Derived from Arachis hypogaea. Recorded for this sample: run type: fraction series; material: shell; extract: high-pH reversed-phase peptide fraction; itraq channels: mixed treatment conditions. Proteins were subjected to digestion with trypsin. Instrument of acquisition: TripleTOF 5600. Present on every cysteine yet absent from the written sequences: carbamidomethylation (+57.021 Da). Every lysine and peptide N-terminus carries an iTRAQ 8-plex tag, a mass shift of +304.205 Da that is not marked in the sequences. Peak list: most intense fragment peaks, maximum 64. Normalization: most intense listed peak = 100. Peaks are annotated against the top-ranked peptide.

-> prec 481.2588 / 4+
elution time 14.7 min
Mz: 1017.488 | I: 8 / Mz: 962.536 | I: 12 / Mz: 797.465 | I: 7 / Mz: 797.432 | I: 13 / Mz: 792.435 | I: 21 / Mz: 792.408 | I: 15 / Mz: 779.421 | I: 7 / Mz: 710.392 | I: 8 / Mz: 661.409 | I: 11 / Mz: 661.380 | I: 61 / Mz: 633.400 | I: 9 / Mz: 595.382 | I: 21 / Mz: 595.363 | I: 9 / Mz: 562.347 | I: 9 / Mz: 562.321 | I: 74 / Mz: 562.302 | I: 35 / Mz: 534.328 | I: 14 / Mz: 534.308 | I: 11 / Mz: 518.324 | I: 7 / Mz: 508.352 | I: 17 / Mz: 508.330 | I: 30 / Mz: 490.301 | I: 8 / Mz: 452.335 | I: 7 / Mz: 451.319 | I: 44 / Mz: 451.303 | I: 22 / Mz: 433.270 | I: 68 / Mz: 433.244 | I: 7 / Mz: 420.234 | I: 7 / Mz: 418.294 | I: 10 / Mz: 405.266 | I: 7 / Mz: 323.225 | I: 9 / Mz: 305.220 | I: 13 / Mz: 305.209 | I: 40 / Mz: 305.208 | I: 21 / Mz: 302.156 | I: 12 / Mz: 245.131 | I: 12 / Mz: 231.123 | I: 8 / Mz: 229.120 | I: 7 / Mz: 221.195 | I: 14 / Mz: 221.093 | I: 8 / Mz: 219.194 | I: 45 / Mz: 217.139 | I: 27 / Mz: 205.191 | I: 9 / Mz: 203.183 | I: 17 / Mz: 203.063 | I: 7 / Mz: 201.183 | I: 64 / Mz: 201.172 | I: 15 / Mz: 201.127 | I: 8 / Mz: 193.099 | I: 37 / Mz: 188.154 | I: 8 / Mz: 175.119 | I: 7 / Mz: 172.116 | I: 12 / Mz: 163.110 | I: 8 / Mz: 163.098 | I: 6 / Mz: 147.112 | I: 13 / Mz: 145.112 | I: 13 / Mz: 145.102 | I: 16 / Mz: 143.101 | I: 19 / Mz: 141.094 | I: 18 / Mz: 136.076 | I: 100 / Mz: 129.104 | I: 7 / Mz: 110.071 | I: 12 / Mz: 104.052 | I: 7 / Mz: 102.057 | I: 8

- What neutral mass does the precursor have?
  1921.006 Da, calculated as (m/z − 1.00728) × 4.

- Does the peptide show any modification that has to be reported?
  No, nothing to report.

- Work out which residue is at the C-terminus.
  Lysine, written K.

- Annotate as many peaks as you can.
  [(451.319, "y1 +K"), (508.330, "y2 +G"), (595.363, "y3 +S"), (710.392, "y4 +D"), (797.432, "y5 +S"), (433.270, "b1 +Q"), (562.321, "b2 +E"), (661.380, "b3 +V"), (792.435, "b4 +M"), (962.536, "b6 +IG"), (779.421, "y5-H2O"), (534.328, "a2"), (633.400, "a3"), (302.156, "MIG internal"), (104.052, "imm. M"), (136.076, "imm. Y")]

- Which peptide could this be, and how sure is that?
  QEVMIGYSDSGK
Confidence: 99%
Could also be: -

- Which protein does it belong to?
  phosphoenolpyruvate carboxylase (Ahy_A07g037253, A0A445CI83), residues 614 to 625 (shared; other genes: 10).

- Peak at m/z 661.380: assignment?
  Identity of m/z 661.380: b3 - the first 3 residues (QEV), charge 1+.

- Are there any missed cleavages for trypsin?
  Missed sites: 0.